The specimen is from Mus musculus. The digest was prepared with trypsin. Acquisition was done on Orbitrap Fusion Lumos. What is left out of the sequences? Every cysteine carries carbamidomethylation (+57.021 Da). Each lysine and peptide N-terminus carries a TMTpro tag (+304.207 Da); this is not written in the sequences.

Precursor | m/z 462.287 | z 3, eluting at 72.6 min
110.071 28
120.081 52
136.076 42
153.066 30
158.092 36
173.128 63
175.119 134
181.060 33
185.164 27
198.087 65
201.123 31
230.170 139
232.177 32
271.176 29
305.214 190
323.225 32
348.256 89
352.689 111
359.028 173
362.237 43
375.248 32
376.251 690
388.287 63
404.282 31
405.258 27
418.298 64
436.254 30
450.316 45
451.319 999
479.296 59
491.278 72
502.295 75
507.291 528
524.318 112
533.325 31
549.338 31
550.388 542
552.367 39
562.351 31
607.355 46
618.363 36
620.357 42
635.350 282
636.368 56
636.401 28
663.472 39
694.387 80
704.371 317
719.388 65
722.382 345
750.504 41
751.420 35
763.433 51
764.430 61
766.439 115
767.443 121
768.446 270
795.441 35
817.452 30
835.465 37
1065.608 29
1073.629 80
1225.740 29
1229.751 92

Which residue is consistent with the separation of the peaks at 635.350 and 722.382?
The peaks are 87.032 apart, matching serine (S) with residue mass 87.032.

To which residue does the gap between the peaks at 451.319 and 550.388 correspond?
Difference 99.069, in line with valine (V) (residue mass 99.068).

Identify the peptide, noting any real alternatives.
- AMQSLVK (99%)

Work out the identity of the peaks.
{"internal SL-CO": 173.128, "internal SL": 201.123, "whole tag": 305.214, "a1": 348.256, "b1": 376.251, "y1": 451.319, "a2": 479.296, "b2": 507.291, "y2": 550.388, "a3": 607.355, "b3": 635.350, "y3": 663.472, "a4": 694.387, "b4-H2O": 704.371, "b4": 722.382, "y4": 750.504, "b5-H2O": 817.452, "b5": 835.465}